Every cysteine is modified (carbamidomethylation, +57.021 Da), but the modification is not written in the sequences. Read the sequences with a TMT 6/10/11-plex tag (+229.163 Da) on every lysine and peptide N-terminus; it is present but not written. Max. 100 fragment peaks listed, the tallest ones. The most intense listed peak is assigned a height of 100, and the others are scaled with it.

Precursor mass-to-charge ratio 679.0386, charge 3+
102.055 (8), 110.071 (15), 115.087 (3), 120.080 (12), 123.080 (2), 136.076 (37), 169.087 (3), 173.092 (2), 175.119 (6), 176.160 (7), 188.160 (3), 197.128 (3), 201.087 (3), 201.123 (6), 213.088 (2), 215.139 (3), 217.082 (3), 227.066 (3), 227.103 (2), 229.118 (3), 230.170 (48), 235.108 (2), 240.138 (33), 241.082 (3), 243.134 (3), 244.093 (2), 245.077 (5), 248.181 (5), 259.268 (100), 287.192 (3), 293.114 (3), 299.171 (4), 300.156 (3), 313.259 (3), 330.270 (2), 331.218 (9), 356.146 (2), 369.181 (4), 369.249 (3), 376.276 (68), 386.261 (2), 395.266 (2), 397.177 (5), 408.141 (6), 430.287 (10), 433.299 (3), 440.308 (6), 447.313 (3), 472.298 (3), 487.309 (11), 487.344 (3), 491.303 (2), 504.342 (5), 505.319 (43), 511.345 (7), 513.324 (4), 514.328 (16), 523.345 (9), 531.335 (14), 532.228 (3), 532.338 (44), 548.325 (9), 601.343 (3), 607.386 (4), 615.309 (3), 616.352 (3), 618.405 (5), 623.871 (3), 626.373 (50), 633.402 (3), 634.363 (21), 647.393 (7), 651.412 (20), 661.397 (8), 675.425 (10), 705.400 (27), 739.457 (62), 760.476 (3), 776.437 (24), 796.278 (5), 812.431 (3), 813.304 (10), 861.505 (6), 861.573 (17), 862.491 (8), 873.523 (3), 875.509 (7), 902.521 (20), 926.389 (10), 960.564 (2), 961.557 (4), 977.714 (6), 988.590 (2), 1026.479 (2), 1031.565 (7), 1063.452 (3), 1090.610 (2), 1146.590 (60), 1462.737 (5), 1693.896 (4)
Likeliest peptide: PIADLYEDIAAEEK
Estimated probability: 0.99
Precursor mass error: +0.6 ppm
Intensity explained: 50%
Cleavages seen: 12 of 13
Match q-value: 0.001
From protein: Protein CotJC (cotJC, Q45538)
Residues: 124-137
Protein's organism: Bacillus subtilis
Order not shown by the fragments: P1-I2
Labelled peaks:
  102.055 E immonium
  136.076 Y immonium
  173.092 internal-AE-28
  201.087 internal-AE
  201.123 internal-DL-28
  217.082 internal-ED-28
  227.066 internal-ED-18
  229.118 internal-DL
  230.170 cleaved tag
  245.077 internal-ED
  293.114 internal-YE
  300.156 internal-IAD
  376.276 y1
  408.141 internal-YED
  440.308 b2
  487.309 y2-18
  505.319 y2
  511.345 b3
  616.352 y3-18
  626.373 b4
  634.363 y3
  705.400 y4
  739.457 b5
  776.437 y5
  902.521 b6
  1031.565 b7
  1146.590 b8

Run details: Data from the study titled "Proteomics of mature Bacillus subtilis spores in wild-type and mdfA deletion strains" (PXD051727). The sample was sourced from Bacillus subtilis PY79. Protein digestion was performed with trypsin. The experiment used Orbitrap Fusion as its mass spectrometer.